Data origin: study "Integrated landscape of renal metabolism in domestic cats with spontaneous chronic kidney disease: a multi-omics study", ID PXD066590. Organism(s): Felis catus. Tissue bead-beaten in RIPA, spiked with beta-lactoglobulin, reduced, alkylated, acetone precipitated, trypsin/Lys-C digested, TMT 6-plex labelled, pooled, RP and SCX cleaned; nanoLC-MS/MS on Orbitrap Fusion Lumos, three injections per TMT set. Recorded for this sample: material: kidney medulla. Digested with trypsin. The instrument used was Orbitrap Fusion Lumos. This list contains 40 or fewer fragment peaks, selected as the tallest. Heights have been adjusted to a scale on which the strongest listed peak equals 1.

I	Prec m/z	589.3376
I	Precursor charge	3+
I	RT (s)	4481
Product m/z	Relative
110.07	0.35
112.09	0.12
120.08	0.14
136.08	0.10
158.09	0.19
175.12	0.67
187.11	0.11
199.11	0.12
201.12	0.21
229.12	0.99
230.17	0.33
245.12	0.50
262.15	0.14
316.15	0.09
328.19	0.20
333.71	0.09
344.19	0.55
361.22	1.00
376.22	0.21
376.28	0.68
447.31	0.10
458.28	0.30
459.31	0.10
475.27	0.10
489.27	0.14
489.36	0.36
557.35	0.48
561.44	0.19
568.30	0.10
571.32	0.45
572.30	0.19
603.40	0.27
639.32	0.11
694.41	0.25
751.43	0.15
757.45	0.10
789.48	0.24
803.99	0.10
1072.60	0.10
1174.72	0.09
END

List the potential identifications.
[TMT6plex]-VEVHGPEWNLK[TMT6plex]
Confidence in the match: very strong, 99%

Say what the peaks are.
376.28	y1
557.35	b3
489.36	y2
110.07	Imm-H
230.17	cleaved tag
458.28	b2
603.40	y3
694.41	b4
789.48	y4
376.22	b5++
751.43	b5
489.27	b7++
639.32	b9++
1072.60	y7